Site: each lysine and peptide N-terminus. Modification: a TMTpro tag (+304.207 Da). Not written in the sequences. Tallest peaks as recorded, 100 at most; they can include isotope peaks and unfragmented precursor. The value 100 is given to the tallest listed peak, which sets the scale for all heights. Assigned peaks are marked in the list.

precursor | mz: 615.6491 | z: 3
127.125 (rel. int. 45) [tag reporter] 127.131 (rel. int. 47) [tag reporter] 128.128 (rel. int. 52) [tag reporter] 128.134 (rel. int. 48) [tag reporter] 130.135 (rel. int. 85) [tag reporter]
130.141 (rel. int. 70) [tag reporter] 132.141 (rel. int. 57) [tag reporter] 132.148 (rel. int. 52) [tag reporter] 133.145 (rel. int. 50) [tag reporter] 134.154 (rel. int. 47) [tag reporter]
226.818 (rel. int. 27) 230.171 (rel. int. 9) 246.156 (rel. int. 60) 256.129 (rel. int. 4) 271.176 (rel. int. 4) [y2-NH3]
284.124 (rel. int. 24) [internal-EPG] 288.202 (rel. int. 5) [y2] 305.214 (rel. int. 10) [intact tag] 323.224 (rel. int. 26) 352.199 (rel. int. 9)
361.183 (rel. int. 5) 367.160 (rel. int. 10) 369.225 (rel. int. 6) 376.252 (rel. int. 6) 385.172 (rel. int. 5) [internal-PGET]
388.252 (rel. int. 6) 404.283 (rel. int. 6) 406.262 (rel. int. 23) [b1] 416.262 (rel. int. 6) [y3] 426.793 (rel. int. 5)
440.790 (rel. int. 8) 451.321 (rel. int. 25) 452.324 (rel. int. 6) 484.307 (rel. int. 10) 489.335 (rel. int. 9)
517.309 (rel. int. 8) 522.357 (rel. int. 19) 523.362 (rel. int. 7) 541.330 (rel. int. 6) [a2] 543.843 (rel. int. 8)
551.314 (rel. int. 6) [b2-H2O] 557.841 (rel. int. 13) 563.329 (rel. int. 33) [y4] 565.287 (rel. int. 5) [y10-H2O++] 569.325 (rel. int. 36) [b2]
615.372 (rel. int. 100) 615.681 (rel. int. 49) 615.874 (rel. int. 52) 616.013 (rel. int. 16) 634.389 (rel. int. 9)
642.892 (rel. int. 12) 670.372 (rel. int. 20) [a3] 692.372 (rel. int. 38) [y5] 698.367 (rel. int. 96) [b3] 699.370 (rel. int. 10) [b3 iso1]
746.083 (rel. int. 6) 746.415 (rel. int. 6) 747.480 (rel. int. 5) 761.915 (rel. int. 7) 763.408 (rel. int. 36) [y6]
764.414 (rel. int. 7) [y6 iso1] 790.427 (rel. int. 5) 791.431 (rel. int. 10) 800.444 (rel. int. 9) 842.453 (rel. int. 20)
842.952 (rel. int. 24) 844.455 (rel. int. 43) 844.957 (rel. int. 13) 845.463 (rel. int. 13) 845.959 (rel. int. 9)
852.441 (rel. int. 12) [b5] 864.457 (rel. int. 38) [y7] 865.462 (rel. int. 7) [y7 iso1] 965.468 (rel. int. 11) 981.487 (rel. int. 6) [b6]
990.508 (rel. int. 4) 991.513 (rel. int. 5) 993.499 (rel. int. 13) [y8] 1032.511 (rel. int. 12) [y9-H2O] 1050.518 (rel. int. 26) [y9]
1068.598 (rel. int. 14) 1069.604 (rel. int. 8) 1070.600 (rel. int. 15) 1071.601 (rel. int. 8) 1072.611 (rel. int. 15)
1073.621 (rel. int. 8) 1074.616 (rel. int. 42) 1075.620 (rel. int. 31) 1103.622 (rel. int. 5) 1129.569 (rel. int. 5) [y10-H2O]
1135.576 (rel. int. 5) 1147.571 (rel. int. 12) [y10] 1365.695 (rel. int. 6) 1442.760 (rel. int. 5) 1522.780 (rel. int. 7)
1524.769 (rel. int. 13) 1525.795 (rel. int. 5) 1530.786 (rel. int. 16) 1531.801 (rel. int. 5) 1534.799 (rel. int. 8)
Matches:
1) TYEPGETAEFQLR, almost certain
Modified residues: only the fixed ones | Molecular formula: C76[13C]7H126N18[15N]2O27 | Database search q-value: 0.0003 | Species: Bdellovibrio bacteriovorus | Measured neutral mass: 1843.925 Da

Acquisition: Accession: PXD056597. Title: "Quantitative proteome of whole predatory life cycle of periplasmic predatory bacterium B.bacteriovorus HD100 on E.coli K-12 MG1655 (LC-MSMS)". The sample was taken from Bdellovibrio bacteriovorus HD100. Sample details: strain: HD100 and K-12 MG1655; material: cell pellet; genotype: wild type; medium: Ca/HEPES buffer. The digestion used trypsin. Recorded on Orbitrap Fusion Lumos.